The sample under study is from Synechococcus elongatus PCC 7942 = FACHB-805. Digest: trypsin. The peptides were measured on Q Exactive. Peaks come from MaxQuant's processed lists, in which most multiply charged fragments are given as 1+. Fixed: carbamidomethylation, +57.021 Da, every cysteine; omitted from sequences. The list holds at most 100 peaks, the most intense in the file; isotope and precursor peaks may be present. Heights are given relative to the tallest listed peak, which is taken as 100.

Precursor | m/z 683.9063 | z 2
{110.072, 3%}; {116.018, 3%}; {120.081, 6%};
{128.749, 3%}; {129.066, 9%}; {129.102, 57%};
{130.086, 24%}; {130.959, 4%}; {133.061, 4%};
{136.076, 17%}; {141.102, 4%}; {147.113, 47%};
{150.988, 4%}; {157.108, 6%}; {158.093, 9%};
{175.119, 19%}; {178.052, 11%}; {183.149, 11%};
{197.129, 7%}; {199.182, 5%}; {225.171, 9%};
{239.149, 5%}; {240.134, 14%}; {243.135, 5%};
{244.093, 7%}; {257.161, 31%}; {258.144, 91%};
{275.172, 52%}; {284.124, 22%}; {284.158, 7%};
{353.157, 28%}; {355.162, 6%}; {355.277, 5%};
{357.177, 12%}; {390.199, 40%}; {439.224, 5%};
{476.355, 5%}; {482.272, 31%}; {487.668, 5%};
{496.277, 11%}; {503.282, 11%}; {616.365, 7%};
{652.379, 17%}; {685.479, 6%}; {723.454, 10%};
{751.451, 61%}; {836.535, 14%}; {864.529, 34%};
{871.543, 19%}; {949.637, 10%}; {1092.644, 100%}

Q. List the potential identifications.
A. RLPDAVVIIDQK - secure

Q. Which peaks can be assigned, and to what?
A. 129.10 (y1-H2O), 130.09 (y1-NH3), 147.11 (y1), 244.09 (internal DQ), 257.16 (y2-H2O), 258.14 (y2-NH3), 275.17 (y2), 284.12 (internal PDA), 357.18 (internal IDQ), 390.20 (y3), 482.27 (b4), 503.28 (y4), 616.37 (y5), 652.38 (b6), 723.45 (a7), 751.45 (b7), 836.54 (a8), 864.53 (b8), 1092.64 (b10)